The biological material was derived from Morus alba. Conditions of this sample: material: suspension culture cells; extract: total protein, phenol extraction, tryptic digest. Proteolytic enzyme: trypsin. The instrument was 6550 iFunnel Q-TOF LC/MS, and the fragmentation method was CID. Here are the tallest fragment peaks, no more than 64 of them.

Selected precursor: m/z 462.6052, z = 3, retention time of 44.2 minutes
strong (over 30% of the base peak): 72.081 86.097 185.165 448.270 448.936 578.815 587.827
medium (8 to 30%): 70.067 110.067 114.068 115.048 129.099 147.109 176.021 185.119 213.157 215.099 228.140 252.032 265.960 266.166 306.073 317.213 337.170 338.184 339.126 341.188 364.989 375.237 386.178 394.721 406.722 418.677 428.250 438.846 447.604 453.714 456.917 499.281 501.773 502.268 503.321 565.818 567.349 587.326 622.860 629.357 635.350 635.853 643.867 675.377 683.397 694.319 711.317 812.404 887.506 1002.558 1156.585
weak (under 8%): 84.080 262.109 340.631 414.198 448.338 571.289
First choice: VIK[+43.0058]DVLGDKVEK - 0.90
Theoretical neutral mass: 1384.7926 Da | Precursor mass error: +0.9 ppm | Matched intensity: 42% | Source protein: Heat shock cognate protein 80 (L484_020213, W9RXY8)
Labelled peaks:
- y1, 147.109
- y4, 503.321
- y6, 675.377
- y6++, 338.184
- y7++, 394.721
- y8, 887.506
- y9, 1002.558
- y9++, 501.773
- y10++, 587.326
- y11++, 643.867
- b2, 213.157
- b4, 499.281
- y10-NH3++, 578.815
- y11-NH3++, 635.350
- a2, 185.165
- imm. V, 72.081
- imm. K-NH3, 84.080
- imm. L/I, 86.097
- y11-NH3++ isotope, 635.853